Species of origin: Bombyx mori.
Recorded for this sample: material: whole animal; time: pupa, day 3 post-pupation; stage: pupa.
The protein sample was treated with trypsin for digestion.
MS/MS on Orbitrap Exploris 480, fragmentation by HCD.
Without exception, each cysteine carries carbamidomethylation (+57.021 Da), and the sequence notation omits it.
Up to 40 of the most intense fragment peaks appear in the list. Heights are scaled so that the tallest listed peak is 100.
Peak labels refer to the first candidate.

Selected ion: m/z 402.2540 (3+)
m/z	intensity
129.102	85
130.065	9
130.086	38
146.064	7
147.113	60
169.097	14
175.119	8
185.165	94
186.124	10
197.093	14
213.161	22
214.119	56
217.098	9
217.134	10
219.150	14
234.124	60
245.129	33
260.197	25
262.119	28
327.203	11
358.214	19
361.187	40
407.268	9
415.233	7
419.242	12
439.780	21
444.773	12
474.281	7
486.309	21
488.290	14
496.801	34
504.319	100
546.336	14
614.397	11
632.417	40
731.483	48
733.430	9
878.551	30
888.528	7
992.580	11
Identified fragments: y1-H2O = 129.10, y1-NH3 = 130.09, y1 = 147.11, a2 = 185.17, int. VN-CO = 186.12, b2 = 213.16, int. VN = 214.12, int. PF-CO = 217.13, int. NF-CO = 234.12, int. PF = 245.13, y2 = 260.20, int. NF = 262.12, b3 = 327.20, int. PFI = 358.21, int. VNF = 361.19, y3 = 407.27, y7++ = 439.78, y4-H2O = 486.31, y8-NH3++ = 488.29, y8++ = 496.80, y4 = 504.32, y9++ = 546.34, y5 = 632.42, y6 = 731.48, y7 = 878.55
Peptide: IVNFVKPFIK
Reliability: 99%
Other possibilities: none
Modified residues: none
Chemical formula: C61H97N13O12
Explained intensity: 86%
Backbone bonds with an ion: 9 of 9
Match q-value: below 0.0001
Source protein: CRAL-TRIO domain-containing protein (A0A8R2AJ51)
Species: Bombyx mori
Neutral mass: 1203.740 Da